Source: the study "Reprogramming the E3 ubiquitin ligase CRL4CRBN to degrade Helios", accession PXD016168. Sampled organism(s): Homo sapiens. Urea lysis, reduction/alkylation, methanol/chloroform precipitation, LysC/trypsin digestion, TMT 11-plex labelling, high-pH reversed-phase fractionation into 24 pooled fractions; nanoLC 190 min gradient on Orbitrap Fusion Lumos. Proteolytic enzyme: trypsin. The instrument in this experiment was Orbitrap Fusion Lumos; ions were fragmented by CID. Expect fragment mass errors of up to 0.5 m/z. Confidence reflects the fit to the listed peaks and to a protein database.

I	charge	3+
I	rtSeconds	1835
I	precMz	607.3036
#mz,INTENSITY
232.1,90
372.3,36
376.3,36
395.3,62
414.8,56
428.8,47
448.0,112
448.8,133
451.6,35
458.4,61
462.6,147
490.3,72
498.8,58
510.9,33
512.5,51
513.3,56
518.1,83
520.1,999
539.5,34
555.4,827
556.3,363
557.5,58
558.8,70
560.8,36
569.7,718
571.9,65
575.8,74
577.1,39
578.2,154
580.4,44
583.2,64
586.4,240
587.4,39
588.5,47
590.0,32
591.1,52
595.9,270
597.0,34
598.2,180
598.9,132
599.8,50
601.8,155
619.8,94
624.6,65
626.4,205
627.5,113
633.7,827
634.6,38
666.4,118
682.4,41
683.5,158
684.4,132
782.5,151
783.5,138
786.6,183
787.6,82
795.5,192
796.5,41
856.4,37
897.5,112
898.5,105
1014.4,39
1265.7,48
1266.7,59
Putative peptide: [TMT6plex]-IGPEC[Carbamidomethyl]HDVQPPEGR
Certainty: firm, 99%
Formula: C74[13C]4H123N22[15N]O25S
Calculated monoisotopic mass: 1818.8886 Da
Backbone bonds with an ion: 8 of 13
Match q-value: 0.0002
Organism: Homo sapiens
Neutral mass: 1818.889 Da
Residues the ladder does not order: I1-E4, P11-E12, G13-R14
Assigned peaks: 520.1: b7++, 555.4: y5, 633.7: b9++, 569.7: b8++, 556.3: y5 isotope, 626.4: b4, 598.2: y10++, 683.5: y6, 601.8: parent-H2O+++, 782.5: y7, 462.6: b6++, 666.4: y6-NH3, 897.5: y8, 232.1: y2, 518.1: y9++, 458.4: y4, 1265.7: b9, 372.3: a2, 510.9: b7-H2O++